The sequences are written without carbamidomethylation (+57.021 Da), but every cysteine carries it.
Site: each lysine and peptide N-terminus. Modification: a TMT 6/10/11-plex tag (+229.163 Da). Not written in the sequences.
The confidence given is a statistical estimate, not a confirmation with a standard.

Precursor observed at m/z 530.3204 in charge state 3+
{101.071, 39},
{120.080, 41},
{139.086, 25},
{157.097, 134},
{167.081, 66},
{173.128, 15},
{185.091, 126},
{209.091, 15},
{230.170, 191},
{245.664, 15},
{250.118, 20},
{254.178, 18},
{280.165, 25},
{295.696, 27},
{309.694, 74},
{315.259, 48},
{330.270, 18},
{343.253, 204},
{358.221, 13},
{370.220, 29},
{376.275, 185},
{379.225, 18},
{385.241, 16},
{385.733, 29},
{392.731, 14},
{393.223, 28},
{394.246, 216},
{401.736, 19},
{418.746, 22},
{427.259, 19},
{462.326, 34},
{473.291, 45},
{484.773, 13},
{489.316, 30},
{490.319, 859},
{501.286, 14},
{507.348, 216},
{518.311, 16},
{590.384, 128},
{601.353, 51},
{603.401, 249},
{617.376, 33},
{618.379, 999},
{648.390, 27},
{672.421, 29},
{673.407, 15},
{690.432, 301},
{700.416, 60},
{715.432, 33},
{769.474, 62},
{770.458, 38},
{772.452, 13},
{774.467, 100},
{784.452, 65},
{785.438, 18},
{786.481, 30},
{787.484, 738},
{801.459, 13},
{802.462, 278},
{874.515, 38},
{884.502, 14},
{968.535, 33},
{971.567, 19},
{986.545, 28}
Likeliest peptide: LFQPSPSLNK, near certain, 99%
Modified residues: only the fixed ones | Elemental formula: C68[13C]8H123N15[15N]2O19 | Precursor mass error: +0.2 ppm | Share of listed intensity explained: 86% | Backbone bonds with an ion: 9 of 9 | From protein: 3-hydroxyacyl-CoA dehydrogenase (HADH, A0ABI7YAW0) | Protein positions: 292-301 | Organism: Felis catus | Stretches of unproven order: none
Assignments: Imm-Q (101.071) | Imm-F (120.080) | internal-PS-28 (157.097) | internal-PS-18 (167.081) | internal-PS (185.091) | intact tag (230.170) | y2^2 (245.664) | a1 (315.259) | b1 (343.253) | y1 (376.275) | y5-18^2 (385.241) | y5-17^2 (385.733) | y5^2 (394.246) | a2 (462.326) | y2-17 (473.291) | b2 (490.319) | a3 (590.384) | b3-17 (601.353) | y3 (603.401) | b3 (618.379) | y4-18 (672.421) | y4-17 (673.407) | y4 (690.432) | b4 (715.432) | y5-18 (769.474) | y5-17 (770.458) | a5 (774.467) | b5-18 (784.452) | b5-17 (785.438) | y5 (787.484) | b5 (802.462) | y6 (874.515) | b7-18 (968.535) | y7 (971.567) | b7 (986.545)

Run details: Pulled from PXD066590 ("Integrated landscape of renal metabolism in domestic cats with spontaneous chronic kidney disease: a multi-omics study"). Taxonomy: Felis catus. The digesting enzyme was trypsin. Mass spectrometer: Orbitrap Fusion Lumos.